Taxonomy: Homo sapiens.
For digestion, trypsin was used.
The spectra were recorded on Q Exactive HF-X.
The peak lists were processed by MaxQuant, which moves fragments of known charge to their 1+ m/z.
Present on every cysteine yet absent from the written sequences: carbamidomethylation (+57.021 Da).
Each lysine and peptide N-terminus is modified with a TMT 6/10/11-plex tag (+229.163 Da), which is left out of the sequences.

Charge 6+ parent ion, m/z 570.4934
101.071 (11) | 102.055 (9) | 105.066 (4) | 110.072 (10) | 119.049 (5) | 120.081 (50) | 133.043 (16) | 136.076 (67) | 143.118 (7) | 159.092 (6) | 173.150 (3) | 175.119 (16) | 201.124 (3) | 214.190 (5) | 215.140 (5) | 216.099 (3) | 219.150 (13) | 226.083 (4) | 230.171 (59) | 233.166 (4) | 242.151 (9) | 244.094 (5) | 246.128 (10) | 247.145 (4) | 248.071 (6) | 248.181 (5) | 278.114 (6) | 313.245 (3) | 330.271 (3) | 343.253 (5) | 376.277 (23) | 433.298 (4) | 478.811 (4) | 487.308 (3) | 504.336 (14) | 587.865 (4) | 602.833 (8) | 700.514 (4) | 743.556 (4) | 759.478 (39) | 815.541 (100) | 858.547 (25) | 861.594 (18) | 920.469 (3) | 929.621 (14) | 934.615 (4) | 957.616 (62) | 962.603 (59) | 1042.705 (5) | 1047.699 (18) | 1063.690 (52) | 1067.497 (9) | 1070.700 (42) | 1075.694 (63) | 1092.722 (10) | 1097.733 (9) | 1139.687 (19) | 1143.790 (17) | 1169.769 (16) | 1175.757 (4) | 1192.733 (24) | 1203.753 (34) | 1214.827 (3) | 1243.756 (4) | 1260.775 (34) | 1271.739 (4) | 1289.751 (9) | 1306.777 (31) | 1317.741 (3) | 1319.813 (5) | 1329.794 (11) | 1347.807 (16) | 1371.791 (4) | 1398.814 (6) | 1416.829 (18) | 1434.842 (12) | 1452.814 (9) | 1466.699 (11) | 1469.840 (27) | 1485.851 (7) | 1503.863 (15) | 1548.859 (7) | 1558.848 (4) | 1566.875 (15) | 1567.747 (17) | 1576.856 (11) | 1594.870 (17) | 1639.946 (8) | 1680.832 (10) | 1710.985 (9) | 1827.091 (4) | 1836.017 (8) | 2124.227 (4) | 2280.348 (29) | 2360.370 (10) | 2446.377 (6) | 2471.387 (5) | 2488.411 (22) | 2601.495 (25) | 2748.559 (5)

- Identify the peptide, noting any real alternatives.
  IKDFLQGSSCIAGIYNETTKQK (prob. 99%)

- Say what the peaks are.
  * 101.071 = immonium Q
* 102.055 = immonium E
* 120.081 = immonium F
* 133.043 = immonium C(cam)
* 136.076 = immonium Y
* 216.099 = internal-NE-CO
* 226.083 = internal-NE-H2O
* 230.171 = cleaved tag
* 242.151 = internal-LQ
* 244.094 = internal-NE
* 248.071 = internal-SC
* 278.114 = internal-YN
* 343.253 = b1+
* 376.277 = y1+
* 487.308 = y2-NH3+
* 504.336 = y2+
* 587.865 = y6-H2O++
* 700.514 = b2+
* 815.541 = b3+
* 861.594 = y3+
* 934.615 = a4+
* 962.603 = b4+
* 1047.699 = a5+
* 1063.690 = y5+
* 1075.694 = b5+
* 1175.757 = a6+
* 1192.733 = y6+
* 1203.753 = b6+
* 1243.756 = b7-NH3+
* 1260.775 = b7+
* 1289.751 = y7-NH3+
* 1306.777 = y7+
* 1319.813 = a8+
* 1329.794 = b8-H2O+
* 1347.807 = b8+
* 1416.829 = b9-H2O+
* 1434.842 = b9+
* 1452.814 = y8-NH3+
* 1469.840 = y8+
* 1566.875 = a10+
* 1576.856 = b10-H2O+
* 1594.870 = b10+
* 1639.946 = y10+
* 1710.985 = y11+
* 1836.017 = b13+

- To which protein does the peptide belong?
  Desmoplakin (DSP, P15924), residues 2250 to 2271.

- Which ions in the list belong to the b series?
  b1, b2, b3, b4, b5, b6, b7, b8, b9, b10 and b13.

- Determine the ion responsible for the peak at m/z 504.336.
  m/z 504.336 is labelled y2+, which refers to the last 2 residues (QK), charge 1+.